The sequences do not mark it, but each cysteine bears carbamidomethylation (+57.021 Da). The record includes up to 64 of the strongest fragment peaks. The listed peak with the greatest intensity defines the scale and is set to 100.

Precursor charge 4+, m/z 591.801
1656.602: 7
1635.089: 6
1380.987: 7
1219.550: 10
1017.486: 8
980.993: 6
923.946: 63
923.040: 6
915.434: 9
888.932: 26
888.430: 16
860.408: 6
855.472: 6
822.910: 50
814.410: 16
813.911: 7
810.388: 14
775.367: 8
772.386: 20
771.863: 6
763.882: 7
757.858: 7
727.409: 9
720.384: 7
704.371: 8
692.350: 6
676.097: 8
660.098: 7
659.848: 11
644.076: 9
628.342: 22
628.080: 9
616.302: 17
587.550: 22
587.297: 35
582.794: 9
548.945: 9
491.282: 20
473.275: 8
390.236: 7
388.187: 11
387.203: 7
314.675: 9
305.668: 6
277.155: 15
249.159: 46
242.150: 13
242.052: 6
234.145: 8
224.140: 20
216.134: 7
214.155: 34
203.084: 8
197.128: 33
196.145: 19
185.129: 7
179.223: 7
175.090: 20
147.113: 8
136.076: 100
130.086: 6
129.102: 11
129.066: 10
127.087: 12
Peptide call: QLYIAMTSDRGLCGAVHTGVSK - 99%
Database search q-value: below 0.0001
Taxon: Trichoplusia ni
Order not shown by the fragments: Q1-L2, Y3-I4, S8-C13, G14-A15, G19-V20
Matched peaks:
- imm. Y, 136.08
- y18(2+), 923.95
- y16(2+), 822.91
- int LY-28, 249.16
- prec-18(4+), 587.30
- a2, 214.16
- y17(2+) M+1, 888.93
- y6, 628.34
- prec-17(4+), 587.55
- y5, 491.28
- b2-18, 224.14
- int AM-28, 175.09
- y15(2+), 772.39
- y18(3+), 616.30
- y17(2+), 888.43
- int LY, 277.16
- b15-18(2+), 810.39
- b2, 242.15
- y1-18, 129.10
- b3-17, 388.19
- int GA, 129.07
- y7, 727.41
- y16(3+), 548.95
- y6(2+), 314.68
- y18-17(2+), 915.43
- y1, 147.11
- y2, 234.15
- y5-18, 473.28
- int AM, 203.08
- b14-17(2+), 775.37
- y15-17(2+), 763.88
- b3-18, 387.20
- b6, 720.38
- y2-18, 216.13
- y16-18(2+), 813.91
- y4, 390.24
- int IA, 185.13
- b16-17(2+), 860.41
- y9, 855.47
- y1-17, 130.09
- y6-18(2+), 305.67

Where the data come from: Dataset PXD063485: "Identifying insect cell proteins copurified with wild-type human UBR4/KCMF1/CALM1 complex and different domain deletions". The sample was taken from Trichoplusia ni. Conditions of this sample: strain: High Five cells; material: purified recombinant human UBR4/KCMF1/CALM1 complex with copurified insect proteins; extract: HisTrap affinity and size-exclusion purification. The peptides result from digestion with trypsin. The mass spectrometer used was Orbitrap Exploris 480, with HCD as the fragmentation method.